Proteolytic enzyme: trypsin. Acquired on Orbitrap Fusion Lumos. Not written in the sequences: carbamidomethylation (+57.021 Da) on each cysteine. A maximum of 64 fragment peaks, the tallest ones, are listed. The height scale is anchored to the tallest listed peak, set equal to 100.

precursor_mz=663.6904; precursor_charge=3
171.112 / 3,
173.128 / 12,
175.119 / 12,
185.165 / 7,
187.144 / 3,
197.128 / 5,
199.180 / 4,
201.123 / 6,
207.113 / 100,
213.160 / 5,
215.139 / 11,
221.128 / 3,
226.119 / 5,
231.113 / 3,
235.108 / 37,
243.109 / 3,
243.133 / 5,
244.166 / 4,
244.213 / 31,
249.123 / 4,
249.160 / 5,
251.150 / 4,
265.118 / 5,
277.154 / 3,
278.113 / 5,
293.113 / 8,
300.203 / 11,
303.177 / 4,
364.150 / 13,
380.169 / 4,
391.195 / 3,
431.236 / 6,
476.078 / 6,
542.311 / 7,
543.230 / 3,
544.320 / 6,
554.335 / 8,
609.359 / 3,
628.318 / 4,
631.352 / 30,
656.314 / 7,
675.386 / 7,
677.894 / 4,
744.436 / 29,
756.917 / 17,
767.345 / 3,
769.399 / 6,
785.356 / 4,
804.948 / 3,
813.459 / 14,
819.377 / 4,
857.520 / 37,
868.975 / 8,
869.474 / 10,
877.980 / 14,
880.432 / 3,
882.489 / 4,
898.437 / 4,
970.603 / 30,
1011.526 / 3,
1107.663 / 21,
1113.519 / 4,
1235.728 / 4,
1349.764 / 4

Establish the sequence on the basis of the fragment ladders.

The precursor ion at m/z 663.6904 carries charge 3+, so its neutral mass is 1988.049 Da.

y ladder, read from the C-terminal end, beginning with water plus a proton (19.018):
y1 175.119: +156.101 = R
y2 303.177: +128.058 = Q
y3 431.236: +128.059 = Q
y4 544.320: +113.084 = L/I
y5 631.352: +87.032 = S
y6 744.436: +113.084 = L/I
y7 857.520: +113.084 = L/I
y8 970.603: +113.083 = L/I
y9 1107.663: +137.060 = H
y10 1235.728: +128.065 = Q
y11 1349.764: +114.036 = N
Difference between MH+ and the last y ion: 639.29 = a stretch of undetermined residues

b ions read from the N-terminal end; the starting point is a proton (1.007):
b2 235.108: +234.101 = maybe A + Y, or F + S, or H + P; order not shown
b3 364.150: +129.042 = E

The complement of y 1349.764 lies 276.15 from b 364.150: maybe L/I + Y; order not shown

That gives (234.101 Da)E(276.15 Da)NQHLLLSLQQR; these steps do not settle the rest. I and L are not distinguished.

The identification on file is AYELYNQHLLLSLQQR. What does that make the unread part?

234.101 Da is AY, whose residues add up to 234.100.
276.15 Da is LY, whose residues add up to 276.147.
Peptide mass: 1988.048 Da (calculated).

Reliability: 99%
Fragment matches:
173.13: LS-CO internal
175.12: y1
201.12: LS internal
207.11: a2
215.14: EL-CO internal
235.11: b2
243.11: NQ internal
243.13: EL internal
249.16: LY-CO internal
251.15: HL internal
265.12: YE-CO internal
277.15: LY internal
278.11: YN internal
293.11: YE internal
303.18: y2
364.15: b3
380.17: NQH internal
391.20: LYN internal
431.24: y3
543.23: YNQH internal
544.32: y4
554.34: y9++
609.36: y10-H2O++
631.35: y5
675.39: y11++
744.44: y6
756.92: y12++
804.95: y13-NH3++
813.46: y13++
857.52: y7
868.98: y14-H2O++
869.47: y14-NH3++
877.98: y14++
970.60: y8
1107.66: y9
1235.73: y10
1349.76: y11